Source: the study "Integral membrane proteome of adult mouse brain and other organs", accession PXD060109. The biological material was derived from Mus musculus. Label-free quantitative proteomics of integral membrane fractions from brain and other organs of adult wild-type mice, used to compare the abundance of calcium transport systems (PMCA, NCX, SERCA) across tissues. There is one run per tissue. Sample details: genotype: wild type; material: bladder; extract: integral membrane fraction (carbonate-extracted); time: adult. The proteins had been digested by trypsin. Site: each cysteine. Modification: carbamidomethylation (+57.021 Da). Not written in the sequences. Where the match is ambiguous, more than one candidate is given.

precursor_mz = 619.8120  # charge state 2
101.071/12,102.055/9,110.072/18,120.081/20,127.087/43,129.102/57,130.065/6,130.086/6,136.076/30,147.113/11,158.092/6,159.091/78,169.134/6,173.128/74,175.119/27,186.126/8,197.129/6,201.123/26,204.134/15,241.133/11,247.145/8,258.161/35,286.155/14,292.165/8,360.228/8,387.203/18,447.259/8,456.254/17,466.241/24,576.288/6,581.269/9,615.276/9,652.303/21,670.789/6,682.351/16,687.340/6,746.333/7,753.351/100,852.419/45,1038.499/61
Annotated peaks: y1 (175.12); y3 (466.24); y4 (581.27); y5 (652.30); y6 (753.35); y7 (852.42); y8 (1038.50); b2 (201.12); b3 (387.20); y1-NH3 (158.09); a2 (173.13); int(VW-CO) (258.16); int(VW) (286.16); imm Q (101.07); imm Y (136.08); imm W (159.09)
Best hit: TVWVTADQYR
Estimated confidence: almost certain
Modifications: none
Molecular formula: C56H83N15O17
Calculated monoisotopic mass: 1237.6091 Da
Matched intensity: 65%
Bond coverage: 7 of 9
Observed mass: 1237.609 Da
Cleavage: one end was not made by the enzyme